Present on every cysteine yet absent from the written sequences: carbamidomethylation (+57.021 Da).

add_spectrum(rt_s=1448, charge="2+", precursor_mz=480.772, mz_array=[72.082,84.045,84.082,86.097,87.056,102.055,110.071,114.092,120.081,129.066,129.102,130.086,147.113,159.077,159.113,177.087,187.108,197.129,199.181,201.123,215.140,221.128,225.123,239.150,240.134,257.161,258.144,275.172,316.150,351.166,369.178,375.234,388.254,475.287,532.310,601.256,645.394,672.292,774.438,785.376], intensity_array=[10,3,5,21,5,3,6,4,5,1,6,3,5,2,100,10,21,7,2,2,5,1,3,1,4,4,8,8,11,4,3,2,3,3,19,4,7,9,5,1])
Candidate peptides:
  SVEIGSIQK	secure, 99%
Modifications: none | Calculated mass: 959.5288 Da | Share of listed intensity explained: 76% | Neutral mass: 959.529 Da
Peak annotations: 72.08: imm. V | 84.05: imm. E-H2O | 84.08: imm. K-NH3 | 86.10: imm. L/I | 102.06: imm. E | 129.10: y_1-H2O | 130.09: y_1-NH3 | 147.11: y_1 | 159.11: a_2 | 187.11: b_2 | 201.12: int SI | 257.16: y_2-H2O | 258.14: y_2-NH3 | 275.17: y_2 | 316.15: b_3 | 388.25: y_3 | 475.29: y_4 | 532.31: y_5 | 645.39: y_6 | 774.44: y_7

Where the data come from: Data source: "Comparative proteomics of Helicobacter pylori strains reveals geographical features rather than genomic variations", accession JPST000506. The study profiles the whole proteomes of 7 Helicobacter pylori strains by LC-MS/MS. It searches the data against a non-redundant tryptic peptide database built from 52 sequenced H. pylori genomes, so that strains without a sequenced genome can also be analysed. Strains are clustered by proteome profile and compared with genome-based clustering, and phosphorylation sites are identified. Recorded for this sample: organism: Helicobacter pylori. The digesting enzyme was trypsin.